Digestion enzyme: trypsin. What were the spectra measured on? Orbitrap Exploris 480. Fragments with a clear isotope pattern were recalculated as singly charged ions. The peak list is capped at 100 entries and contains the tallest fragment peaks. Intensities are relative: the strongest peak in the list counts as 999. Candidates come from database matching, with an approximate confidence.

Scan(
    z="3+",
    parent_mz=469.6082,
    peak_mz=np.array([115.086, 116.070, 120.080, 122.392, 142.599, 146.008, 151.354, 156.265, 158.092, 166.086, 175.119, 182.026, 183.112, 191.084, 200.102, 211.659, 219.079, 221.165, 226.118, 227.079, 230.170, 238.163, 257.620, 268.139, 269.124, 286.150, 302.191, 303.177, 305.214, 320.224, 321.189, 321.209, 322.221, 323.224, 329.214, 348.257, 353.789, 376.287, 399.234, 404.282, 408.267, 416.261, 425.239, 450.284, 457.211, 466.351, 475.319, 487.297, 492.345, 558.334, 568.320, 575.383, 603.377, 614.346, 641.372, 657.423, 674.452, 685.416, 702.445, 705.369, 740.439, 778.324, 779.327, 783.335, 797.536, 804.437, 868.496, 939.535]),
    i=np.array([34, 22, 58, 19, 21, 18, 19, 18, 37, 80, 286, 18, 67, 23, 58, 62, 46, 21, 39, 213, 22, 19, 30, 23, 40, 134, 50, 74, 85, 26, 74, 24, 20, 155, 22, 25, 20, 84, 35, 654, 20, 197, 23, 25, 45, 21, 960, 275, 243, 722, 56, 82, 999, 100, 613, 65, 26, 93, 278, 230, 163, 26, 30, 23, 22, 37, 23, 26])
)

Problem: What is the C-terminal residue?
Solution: It is arginine (R).

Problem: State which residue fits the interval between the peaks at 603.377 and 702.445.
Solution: The match is valine (V): gap 99.068, residue mass 99.068.

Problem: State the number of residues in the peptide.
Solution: Residues: 10.

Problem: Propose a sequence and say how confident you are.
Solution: (+304.21)-VAQVM(+15.99)AAIQR
Conf.: very high, 99%

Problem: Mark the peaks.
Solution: y1 = 175.119, y2 = 303.177, y3 = 416.261, y4 = 487.297, y5 = 558.334, y6 = 705.369, y7 = 804.437, b1 = 404.282, b2 = 475.319, b3 = 603.377, b4 = 702.445, y1-NH3 = 158.092, y2-NH3 = 286.150, y3-NH3 = 399.234, y6-CH4SO = 641.372, y7-CH4SO = 740.439, y8-CH4SO = 868.496, y9-CH4SO = 939.535, b4-NH3 = 685.416, a1 = 376.287, a3 = 575.383, a4 = 674.452, int. M(+15.99)A-CO = 191.084, int. AQ = 200.102, int. M(+15.99)A = 219.079, whole tag = 305.214

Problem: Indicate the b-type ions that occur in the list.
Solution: b1, b2, b3 and b4.

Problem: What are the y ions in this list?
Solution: y1, y2, y3, y4, y5, y6 and y7.